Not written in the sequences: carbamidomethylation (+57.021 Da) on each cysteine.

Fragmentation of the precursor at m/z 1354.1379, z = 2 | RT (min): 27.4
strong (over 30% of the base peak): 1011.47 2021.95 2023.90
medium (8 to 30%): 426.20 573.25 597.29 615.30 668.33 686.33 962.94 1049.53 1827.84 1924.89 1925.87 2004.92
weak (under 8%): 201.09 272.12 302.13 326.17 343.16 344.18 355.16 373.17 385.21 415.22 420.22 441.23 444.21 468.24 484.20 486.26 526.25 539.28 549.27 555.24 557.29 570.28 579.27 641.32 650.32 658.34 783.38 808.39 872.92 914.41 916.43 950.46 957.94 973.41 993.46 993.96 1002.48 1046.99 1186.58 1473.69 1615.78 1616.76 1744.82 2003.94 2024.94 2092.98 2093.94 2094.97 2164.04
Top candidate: LETAEAAPPPQETTQAVHNTVDESTA
Estimated probability: 0.90
Formula: C113H179N31O46
Share of listed intensity explained: 67%
Cleavages seen: 9 of 25
Protein match: CSD domain-containing protein (NEZAVI_LOCUS5619, A0A9P0EF43)
Location: 281-306
Observed mass: 2706.261 Da
Peak labels: int. AE 201.09; int. AEA 272.12; int. ETA 302.13; b(3)-H2O 326.17; int. AEAA 343.16; b(3) 344.18; int. PQE 355.16; int. TAEA 373.17; b(4) 415.22; int. PPPQ 420.22; b(5)-H2O 526.25; int. PPPQE 549.27; b(6)-H2O 597.29; b(6) 615.30; int. PPPQET 650.32; a(7) 658.34; b(7)-H2O 668.33; b(7) 686.33; b(8) 783.38; y(17)^2 914.41; y(18)^2 962.94; y(9) 973.41; y(19)-H2O^2 1002.48; y(19)^2 1011.47; y(20)^2 1046.99; y(14) 1473.69; y(17) 1827.84; y(18) 1924.89; y(19)-H2O 2003.94; y(19)-NH3 2004.92; y(19) 2021.95; y(20) 2092.98; y(21) 2164.04

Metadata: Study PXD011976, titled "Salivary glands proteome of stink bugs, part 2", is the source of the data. Sample: Nezara viridula. Sample conditions: material: salivary glands; sex and stage: mature female; extract: soluble protein extract, trypsin digest. Enzymatic digestion was performed using trypsin. MS instrument: Q Exactive Plus.